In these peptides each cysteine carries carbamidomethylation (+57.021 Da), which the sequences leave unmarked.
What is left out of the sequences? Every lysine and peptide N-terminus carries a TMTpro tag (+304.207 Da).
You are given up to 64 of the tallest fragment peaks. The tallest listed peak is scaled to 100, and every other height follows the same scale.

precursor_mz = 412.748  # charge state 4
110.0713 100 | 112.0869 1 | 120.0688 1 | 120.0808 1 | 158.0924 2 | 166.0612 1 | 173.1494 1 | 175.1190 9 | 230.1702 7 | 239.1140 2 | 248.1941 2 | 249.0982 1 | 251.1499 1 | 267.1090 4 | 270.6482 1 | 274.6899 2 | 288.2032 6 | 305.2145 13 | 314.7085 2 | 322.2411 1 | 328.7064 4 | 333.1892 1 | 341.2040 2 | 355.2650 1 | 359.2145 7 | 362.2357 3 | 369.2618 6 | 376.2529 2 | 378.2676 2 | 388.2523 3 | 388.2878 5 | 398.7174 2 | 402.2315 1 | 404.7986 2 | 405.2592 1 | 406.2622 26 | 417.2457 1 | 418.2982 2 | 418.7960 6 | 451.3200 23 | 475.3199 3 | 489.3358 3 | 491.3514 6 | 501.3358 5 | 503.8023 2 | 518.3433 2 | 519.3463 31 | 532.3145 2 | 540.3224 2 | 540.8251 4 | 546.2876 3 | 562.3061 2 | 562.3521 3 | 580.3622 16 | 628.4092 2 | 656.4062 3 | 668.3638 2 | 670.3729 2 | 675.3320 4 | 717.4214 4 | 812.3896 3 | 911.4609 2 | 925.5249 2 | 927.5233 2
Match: KVHEEEIR
Confidence in the match: 99%
Modified residues: only the fixed ones | Elemental formula: C60[13C]14H124N16[15N]4O21 | Share of listed intensity explained: 42% | Backbone bonds with an ion: 7 of 7 | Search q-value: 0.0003 | From protein: Desmin (DES, P17661) | Residues: 241-248 | Taxon: Homo sapiens | Observed mass: 1646.963 Da | Residues the ladder does not order: none
Ions assigned: immonium H at 110.0713, cleaved tag at 305.2145, y1 at 175.1190, b2 2+ at 418.7960, b1 2+ at 369.2618, y2 at 288.2032, y5 at 675.3320, y6 at 812.3896, y4 at 546.2876, y1-NH3 at 158.0924, y7 at 911.4609, immonium R-NH3 at 112.0869, y3 at 417.2457

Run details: Sample species: Homo sapiens. Peptides were generated by digestion with trypsin. Instrument = Orbitrap Exploris 480; fragmentation = HCD.